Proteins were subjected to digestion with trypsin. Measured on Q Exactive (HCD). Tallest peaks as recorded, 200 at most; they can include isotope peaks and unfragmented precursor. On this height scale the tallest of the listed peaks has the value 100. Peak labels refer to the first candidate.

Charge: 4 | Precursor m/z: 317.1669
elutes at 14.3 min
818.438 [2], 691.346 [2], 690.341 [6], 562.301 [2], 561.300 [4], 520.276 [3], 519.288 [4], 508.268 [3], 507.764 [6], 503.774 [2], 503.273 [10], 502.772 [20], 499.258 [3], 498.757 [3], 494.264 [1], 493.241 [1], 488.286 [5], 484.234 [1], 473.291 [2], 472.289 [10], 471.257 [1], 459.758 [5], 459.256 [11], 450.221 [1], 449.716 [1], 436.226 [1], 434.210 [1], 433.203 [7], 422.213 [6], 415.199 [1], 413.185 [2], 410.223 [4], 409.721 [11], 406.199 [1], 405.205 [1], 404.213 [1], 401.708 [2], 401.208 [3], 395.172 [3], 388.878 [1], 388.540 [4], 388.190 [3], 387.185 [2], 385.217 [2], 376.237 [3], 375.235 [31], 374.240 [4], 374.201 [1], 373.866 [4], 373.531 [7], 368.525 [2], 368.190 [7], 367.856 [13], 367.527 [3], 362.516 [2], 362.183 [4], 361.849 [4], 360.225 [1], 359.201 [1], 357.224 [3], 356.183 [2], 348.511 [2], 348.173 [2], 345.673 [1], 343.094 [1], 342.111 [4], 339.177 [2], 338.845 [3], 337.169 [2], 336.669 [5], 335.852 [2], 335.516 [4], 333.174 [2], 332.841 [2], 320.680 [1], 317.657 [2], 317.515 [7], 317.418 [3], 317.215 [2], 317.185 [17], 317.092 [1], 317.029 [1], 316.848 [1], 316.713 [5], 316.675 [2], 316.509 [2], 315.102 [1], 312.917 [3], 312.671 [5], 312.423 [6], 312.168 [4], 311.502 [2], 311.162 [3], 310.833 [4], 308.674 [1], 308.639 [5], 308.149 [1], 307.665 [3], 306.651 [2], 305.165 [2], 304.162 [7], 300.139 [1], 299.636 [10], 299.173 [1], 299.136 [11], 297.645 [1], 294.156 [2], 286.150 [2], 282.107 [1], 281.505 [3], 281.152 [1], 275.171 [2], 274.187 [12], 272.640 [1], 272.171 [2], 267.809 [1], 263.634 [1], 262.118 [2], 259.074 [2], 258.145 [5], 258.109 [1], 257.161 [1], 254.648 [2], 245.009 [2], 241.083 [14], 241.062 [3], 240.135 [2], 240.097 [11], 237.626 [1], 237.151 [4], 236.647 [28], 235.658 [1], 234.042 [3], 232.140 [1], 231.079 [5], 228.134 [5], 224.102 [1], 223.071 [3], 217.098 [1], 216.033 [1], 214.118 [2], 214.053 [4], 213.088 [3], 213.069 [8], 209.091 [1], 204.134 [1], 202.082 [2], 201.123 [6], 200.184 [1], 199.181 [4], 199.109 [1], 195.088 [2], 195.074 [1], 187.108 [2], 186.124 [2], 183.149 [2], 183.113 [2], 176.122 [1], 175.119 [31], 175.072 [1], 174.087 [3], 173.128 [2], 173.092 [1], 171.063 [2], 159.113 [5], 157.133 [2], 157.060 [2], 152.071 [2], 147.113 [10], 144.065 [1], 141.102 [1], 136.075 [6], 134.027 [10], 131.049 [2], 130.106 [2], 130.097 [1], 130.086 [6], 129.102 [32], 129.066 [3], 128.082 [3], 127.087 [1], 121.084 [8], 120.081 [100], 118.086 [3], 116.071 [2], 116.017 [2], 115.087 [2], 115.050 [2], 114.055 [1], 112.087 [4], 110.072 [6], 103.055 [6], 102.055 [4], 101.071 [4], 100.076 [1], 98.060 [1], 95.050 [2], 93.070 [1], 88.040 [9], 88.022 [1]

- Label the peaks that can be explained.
  102.055 [imm. E]; 112.087 [imm. R-NH3]; 120.081 [imm. F]; 121.084 [imm. F 13C]; 175.119 [y(1)]; 176.122 [y(1) 13C]; 262.118 [b(2)]; 272.640 [y(4)-NH3++]; 281.152 [y(4)++]; 286.150 [y(2)-H2O]; 304.162 [y(2)]; 305.165 [y(2) 13C]; 335.516 [y(8)+++]; 335.852 [y(8)+++ 13C]; 336.669 [y(5)-H2O++]; 337.169 [y(5)-H2O++ 13C]; 345.673 [y(5)++]; 373.531 [y(9)+++]; 373.866 [y(9)+++ 13C]; 374.201 [y(9)+++ 13C2]; 387.185 [int. EKE]; 401.208 [y(6)-NH3++]; 401.708 [y(6)-NH3++ 13C]; 409.721 [y(6)++]; 410.223 [y(6)++ 13C]; 433.203 [y(3)]; 434.210 [y(3) 13C]; 459.256 [y(7)++]; 459.758 [y(7)++ 13C]; 494.264 [y(8)-NH3++]; 502.772 [y(8)++]; 503.273 [y(8)++ 13C]; 503.774 [y(8)++ 13C2]; 561.300 [y(4)]; 562.301 [y(4) 13C]; 690.341 [y(5)]; 691.346 [y(5) 13C]; 818.438 [y(6)]

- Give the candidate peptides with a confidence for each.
  #1 FNSVKEKEER	near certain, 99%

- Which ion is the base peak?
  Peak at m/z 120.081, assigned imm. F: the immonium ion of phenylalanine.